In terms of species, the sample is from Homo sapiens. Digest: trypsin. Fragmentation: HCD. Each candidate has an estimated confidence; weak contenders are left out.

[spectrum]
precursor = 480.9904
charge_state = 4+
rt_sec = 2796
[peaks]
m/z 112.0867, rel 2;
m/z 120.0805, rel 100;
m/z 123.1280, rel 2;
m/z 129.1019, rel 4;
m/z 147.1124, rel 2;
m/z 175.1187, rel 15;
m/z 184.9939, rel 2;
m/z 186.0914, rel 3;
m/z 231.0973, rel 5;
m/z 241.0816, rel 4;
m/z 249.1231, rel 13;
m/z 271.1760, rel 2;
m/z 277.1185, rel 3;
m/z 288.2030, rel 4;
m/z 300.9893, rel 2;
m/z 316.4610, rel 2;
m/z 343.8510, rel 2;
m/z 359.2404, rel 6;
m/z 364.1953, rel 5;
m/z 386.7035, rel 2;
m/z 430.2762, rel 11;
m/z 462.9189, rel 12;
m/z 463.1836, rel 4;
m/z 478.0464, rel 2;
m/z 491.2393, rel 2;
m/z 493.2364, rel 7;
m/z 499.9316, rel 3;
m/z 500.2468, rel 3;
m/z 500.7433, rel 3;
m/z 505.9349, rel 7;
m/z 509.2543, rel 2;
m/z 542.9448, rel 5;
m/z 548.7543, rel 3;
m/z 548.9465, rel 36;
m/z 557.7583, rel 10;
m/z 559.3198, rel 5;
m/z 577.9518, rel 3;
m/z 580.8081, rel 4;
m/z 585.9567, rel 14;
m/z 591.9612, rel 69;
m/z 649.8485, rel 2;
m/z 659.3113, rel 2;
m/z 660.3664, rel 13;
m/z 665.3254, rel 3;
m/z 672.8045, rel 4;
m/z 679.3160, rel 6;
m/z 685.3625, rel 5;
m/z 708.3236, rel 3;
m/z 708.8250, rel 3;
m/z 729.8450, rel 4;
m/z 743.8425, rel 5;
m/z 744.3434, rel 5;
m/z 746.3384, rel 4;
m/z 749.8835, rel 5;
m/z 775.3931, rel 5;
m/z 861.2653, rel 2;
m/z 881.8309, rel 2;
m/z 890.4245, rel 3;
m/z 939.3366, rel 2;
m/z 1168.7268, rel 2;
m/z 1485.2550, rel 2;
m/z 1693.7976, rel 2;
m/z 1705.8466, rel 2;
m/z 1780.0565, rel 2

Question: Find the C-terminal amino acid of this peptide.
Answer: Arginine [R].

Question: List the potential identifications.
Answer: FEEEARLRDDTEAAIR
Confidence in the match: confident, 99%
Other candidates: none in contention

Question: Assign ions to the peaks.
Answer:
112.09 imm(R-NH3)
120.08 imm(F)
175.12 y1
231.10 int(TE)
249.12 a2
271.18 y2-NH3
277.12 b2
288.20 y2
359.24 y3
430.28 y4
462.92 y12+++
500.25 int(LRDD)
505.93 y13+++
548.95 y14+++
559.32 y5
591.96 y15+++
649.85 y11-NH3++
660.37 y6
685.36 y12-NH3++
746.34 b12++
749.88 y13-NH3++
775.39 y7
890.42 y8

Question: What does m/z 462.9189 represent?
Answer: m/z 462.9189 represents y12+++, namely the last 12 residues (ARLRDDTEAAIR), charge 3+.

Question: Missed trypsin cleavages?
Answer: No cut occurred after R6 and R8, so the count is 2.

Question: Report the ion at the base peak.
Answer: At m/z 120.0805 the ion is imm(F), which denotes the immonium ion of phenylalanine.

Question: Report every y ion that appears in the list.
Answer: y1, y2, y3, y4, y5, y6, y7, y8, y12, y13, y14 and y15.